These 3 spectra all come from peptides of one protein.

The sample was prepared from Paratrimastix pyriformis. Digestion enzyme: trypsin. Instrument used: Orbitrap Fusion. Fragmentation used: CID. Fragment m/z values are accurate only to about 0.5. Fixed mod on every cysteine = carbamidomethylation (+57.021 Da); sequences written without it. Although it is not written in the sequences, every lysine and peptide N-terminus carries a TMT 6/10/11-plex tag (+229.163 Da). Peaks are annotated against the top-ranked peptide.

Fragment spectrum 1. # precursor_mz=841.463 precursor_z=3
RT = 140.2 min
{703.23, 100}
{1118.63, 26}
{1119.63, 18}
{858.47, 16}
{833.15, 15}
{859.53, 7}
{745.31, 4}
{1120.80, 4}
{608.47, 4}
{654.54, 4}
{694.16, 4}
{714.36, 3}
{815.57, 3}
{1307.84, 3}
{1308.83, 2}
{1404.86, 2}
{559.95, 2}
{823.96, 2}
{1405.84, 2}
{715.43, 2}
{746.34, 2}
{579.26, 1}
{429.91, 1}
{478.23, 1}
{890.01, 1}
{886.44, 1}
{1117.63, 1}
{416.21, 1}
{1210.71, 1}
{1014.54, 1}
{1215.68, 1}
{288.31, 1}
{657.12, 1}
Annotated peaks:
m/z 714.36: y6
m/z 815.57: y7
m/z 1210.71: y12
m/z 1307.84: y13
m/z 654.54: y13 2+
m/z 1404.86: y14
m/z 703.23: y14 2+
m/z 833.15: y16 2+
m/z 745.31: b5
m/z 858.47: b6
m/z 1118.63: b8
m/z 1215.68: b9
m/z 608.47: b9 2+
m/z 694.16: y14-H2O 2+
m/z 715.43: y6 13C
m/z 746.34: b5 13C
m/z 859.53: b6 13C
m/z 1119.63: b8 13C
m/z 1308.83: y13 13C
m/z 1405.84: y14 13C
Top hit: ADETVIPYPPPVGAATPLTDLR - near certain

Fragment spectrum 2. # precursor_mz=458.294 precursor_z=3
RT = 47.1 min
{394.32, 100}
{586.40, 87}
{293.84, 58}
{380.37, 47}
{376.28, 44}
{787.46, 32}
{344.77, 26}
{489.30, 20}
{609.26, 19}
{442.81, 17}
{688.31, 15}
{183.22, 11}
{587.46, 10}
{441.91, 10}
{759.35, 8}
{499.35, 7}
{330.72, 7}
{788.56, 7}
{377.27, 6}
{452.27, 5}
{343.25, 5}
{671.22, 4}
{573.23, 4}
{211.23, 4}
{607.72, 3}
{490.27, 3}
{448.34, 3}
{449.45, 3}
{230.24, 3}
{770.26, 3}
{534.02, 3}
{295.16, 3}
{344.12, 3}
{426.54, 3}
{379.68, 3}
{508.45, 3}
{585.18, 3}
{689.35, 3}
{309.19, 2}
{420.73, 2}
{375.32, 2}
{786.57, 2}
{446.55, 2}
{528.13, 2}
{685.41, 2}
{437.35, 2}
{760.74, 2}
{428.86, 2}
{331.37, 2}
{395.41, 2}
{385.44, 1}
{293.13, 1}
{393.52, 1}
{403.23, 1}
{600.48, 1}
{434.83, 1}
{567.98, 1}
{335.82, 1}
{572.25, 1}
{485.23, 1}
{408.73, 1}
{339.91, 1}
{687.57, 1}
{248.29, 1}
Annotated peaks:
m/z 376.28: y1
m/z 489.30: y2
m/z 586.40: y3
m/z 293.84: y3 2+
m/z 343.25: y4 2+
m/z 309.19: b4 2+
m/z 688.31: b5
m/z 344.77: b5 2+
m/z 787.46: b6
m/z 394.32: b6 2+
m/z 442.81: b7 2+
m/z 499.35: b8 2+
m/z 377.27: y1 13C
m/z 587.46: y3 13C
m/z 689.35: b5 13C
m/z 788.56: b6 13C
Top hit: RGSSAVPIK - near certain

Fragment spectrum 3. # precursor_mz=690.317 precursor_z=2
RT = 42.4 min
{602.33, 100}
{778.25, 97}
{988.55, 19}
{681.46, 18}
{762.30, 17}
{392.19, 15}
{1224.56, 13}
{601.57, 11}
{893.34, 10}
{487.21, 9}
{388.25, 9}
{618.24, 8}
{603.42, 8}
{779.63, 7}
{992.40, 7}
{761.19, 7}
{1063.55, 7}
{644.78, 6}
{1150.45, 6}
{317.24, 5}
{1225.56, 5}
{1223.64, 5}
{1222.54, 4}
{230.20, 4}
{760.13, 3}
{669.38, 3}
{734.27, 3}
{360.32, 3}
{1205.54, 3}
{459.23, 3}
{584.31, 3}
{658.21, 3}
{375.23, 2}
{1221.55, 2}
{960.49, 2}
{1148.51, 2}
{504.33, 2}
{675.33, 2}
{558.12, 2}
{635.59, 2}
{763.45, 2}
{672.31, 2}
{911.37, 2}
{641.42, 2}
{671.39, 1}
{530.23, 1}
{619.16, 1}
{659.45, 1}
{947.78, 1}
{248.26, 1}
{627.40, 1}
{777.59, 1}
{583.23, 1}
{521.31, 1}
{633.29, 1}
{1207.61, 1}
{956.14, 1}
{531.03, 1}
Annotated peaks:
m/z 392.19: y3
m/z 618.24: y5
m/z 778.25: y6
m/z 893.34: y7
m/z 992.40: y8
m/z 1063.55: y9
m/z 317.24: b1
m/z 388.25: b2
m/z 487.21: b3
m/z 602.33: b4
m/z 762.30: b5
m/z 988.55: b7
m/z 1148.51: b8
m/z 1205.54: b9
m/z 375.23: y3-NH3
m/z 504.33: y4-NH3
m/z 761.19: y6-NH3
m/z 584.31: b4-H2O
m/z 360.32: a2
m/z 459.23: a3
m/z 960.49: a7
m/z 681.46: precursor-H2O 2+
m/z 603.42: b4 13C
m/z 619.16: y5 13C
m/z 763.45: b5 13C
Top hit: SAVDCPECGR - near certain

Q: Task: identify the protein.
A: ubiquitinyl hydrolase 1 (PAPYR_5347, A0ABQ8UNC9).

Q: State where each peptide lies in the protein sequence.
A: SAVDCPECGR (508-517), RGSSAVPIK (547-555), ADETVIPYPPPVGAATPLTDLR (969-990).

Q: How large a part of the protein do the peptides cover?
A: The coverage comes to 41 of 1055 residues, or 4%.